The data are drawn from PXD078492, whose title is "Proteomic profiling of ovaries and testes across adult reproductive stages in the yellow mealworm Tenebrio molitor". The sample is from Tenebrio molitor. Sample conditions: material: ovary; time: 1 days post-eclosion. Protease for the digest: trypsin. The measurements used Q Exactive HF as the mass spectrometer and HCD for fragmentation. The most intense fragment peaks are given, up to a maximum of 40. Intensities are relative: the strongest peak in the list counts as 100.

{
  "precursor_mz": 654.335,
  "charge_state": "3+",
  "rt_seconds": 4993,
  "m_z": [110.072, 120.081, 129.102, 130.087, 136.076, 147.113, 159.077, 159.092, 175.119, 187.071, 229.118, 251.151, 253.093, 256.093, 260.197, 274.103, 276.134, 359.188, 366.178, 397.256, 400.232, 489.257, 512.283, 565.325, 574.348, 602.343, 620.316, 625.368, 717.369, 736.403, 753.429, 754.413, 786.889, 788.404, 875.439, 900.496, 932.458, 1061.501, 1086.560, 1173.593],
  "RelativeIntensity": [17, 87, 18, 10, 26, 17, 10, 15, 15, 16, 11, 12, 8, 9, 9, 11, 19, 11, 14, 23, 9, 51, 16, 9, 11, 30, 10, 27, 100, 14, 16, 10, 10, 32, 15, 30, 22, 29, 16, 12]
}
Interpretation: (cam)-RAGFIDASGEFQLDHIK 0.65
Measured neutral mass: 1959.983 Da
Fragment annotation: 717.369: b(6); 120.081: immonium F; 489.257: b(4); 788.404: b(7); 602.343: b(5); 900.496: y(7); 1061.501: b(10); 625.368: y(5); 397.256: y(3); 932.458: b(9); 276.134: internal FQ; 129.102: y(1)-H2O; 110.072: immonium H; 147.113: y(1); 753.429: y(6); 512.283: y(4); 187.071: internal DA; 1086.560: y(9); 875.439: b(8); 366.178: internal LDH; 736.403: y(6)-NH3; 251.151: internal HI; 1173.593: y(10); 229.118: internal ID; 274.103: internal DAS; 574.348: a(5); 359.188: b(6)²⁺; 130.087: y(1)-NH3; 159.077: internal AS; 260.197: y(2); 256.093: internal DAS-H2O; 253.093: internal DH